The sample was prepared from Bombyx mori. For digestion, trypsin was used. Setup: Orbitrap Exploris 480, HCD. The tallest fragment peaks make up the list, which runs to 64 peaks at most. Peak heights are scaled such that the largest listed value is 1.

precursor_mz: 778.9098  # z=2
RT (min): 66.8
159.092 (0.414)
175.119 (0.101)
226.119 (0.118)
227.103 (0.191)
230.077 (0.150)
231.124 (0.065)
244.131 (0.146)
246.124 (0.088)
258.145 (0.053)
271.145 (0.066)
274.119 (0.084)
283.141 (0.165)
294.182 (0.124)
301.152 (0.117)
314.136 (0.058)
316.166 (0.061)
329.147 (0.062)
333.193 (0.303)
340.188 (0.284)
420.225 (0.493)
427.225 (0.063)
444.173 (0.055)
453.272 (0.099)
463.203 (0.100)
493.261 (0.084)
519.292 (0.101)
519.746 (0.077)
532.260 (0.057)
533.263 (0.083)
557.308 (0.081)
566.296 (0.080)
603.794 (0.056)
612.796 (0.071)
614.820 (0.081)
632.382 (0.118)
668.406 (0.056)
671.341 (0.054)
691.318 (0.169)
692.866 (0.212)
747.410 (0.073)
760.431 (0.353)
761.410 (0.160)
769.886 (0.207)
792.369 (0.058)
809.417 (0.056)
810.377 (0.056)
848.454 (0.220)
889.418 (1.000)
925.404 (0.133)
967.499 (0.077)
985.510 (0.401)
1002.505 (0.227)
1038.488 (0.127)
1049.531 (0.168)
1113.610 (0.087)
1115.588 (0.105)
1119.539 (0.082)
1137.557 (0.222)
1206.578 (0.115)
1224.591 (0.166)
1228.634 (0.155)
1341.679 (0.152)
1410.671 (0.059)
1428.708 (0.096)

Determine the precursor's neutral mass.
With 1.00728 as the proton mass, (m/z − 1.00728) × 2 = 1555.805 Da.

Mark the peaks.
175.119 (y1 +R), 792.369 (y7), 889.418 (y8 +P), 1002.505 (y9 +I), 1115.588 (y10 +I), 1341.679 (y12 +PE), 671.341 (y12^2), 1428.708 (y13 +S), 668.406 (b6), 532.260 (y4-17), 314.136 (int SPE), 340.188 (int PEI), 453.272 (int PEII), 159.092 (imm W)

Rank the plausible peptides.
KSPEIIPGGEWTSR (firm)

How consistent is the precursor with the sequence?
Theoretical m/z 778.9070; mass error +3.6 ppm.

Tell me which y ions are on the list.
y1, y7, y8, y9, y10, y12 and y13.

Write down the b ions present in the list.
b6.

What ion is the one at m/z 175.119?
m/z 175.119, ion y1, the last residue (R), charge 1+.